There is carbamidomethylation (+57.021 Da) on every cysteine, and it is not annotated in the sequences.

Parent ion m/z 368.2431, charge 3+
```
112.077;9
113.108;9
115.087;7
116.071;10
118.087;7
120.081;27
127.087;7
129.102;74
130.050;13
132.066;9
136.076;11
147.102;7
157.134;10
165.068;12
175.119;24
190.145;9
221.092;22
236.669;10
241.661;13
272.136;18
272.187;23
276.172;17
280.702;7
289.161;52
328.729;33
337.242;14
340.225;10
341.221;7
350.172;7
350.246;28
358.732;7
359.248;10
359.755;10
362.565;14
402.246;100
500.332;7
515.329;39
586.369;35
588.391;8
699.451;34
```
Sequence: KFKLALINR (confidence 0.99)
Elemental formula: C52H91N15O11; Cleavages seen: 7 of 8; Source protein: Coatomer subunit alpha (COPA, P53621); Species: Homo sapiens; Measured neutral mass: 1101.707 Da
Assignments: [(120.08, "imm(F)"), (175.12, "y1"), (272.14, "y2-NH3"), (276.17, "b2"), (289.16, "y2"), (341.22, "int(LIN)"), (362.57, "precursor-NH3^3+"), (402.25, "y3"), (515.33, "y4"), (586.37, "y5"), (588.39, "b5"), (699.45, "y6")]

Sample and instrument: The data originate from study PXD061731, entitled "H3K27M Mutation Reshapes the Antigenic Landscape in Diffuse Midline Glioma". The sample material stems from Homo sapiens. Sample conditions: strain: BT245; material: cells; genotype: H3K27M knockout (mutant H3F3A allele disrupted); health: diffuse midline glioma, H3K27-altered; treatment: untreated; medium: tumour stem medium; extract: HLA class I immunoprecipitation (W6/32). Prep note: protease digestion skipped. Instrument: Orbitrap Exploris 480; fragmentation: HCD.